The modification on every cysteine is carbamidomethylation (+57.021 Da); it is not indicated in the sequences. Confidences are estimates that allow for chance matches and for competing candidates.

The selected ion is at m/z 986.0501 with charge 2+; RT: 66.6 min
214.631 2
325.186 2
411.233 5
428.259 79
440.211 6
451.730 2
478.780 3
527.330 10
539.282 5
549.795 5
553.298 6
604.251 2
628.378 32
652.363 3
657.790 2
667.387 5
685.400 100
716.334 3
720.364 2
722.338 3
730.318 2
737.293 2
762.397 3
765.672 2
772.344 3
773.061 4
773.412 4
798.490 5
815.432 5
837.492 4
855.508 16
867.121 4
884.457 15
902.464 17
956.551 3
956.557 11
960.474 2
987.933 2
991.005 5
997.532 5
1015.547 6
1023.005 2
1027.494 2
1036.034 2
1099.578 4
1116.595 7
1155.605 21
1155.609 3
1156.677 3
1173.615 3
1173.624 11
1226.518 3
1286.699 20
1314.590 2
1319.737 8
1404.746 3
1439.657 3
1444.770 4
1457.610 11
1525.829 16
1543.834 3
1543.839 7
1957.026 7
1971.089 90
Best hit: LPVQDVYSITGIGTVPVGR
Estimated confidence: highly likely
Could also be: none close
Modified residues: none
Elemental formula: C89H147N23O27
Calculated mass: 1970.0837 Da
Share of listed intensity explained: 81%
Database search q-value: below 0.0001
Protein's organism: Cuniculiplasma divulgatum
Neutral mass: 1970.086 Da
Fragment assignments:
214.631 2 unknown
325.186 2 internal PVQ
411.233 5 y4-NH3
428.259 79 y4
440.211 6 internal PVQD
451.730 2 unknown
478.780 3 y10++
527.330 10 y5
539.282 5 internal PVQDV
549.795 5 unknown
553.298 6 b5
604.251 2 unknown
628.378 32 y6
652.363 3 b6
657.790 2 unknown
667.387 5 y7-H2O
685.400 100 y7
716.334 3 unknown
720.364 2 unknown
722.338 3 unknown
730.318 2 unknown
737.293 2 unknown
762.397 3 unknown
765.672 2 unknown
772.344 3 unknown
773.061 4 unknown
773.412 4 unknown
798.490 5 y8
815.432 5 b7
837.492 4 y9-H2O
855.508 16 y9
867.121 4 unknown
884.457 15 b8-H2O
902.464 17 b8
956.551 3 y10
956.557 11 unknown
960.474 2 unknown
987.933 2 unknown
991.005 5 unknown
997.532 5 b9-H2O
1015.547 6 b9
1023.005 2 unknown
1027.494 2 unknown
1036.034 2 unknown
1099.578 4 b10-NH3
1116.595 7 b10
1155.605 21 b11-H2O
1155.609 3 unknown
1156.677 3 y12
1173.615 3 b11
1173.624 11 unknown
1226.518 3 unknown
1286.699 20 b12
1314.590 2 unknown
1319.737 8 y13
1404.746 3 unknown
1439.657 3 unknown
1444.770 4 b14
1457.610 11 unknown
1525.829 16 b15-H2O
1543.834 3 b15
1543.839 7 unknown
1957.026 7 unknown
1971.089 90 p

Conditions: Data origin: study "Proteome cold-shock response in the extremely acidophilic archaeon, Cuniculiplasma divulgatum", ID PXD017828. The sample material stems from Cuniculiplasma divulgatum. Sample details: strain: S5 (JCM 30642T); material: cells; medium: modified DSMZ medium 88. The peptides come from proteins digested with trypsin.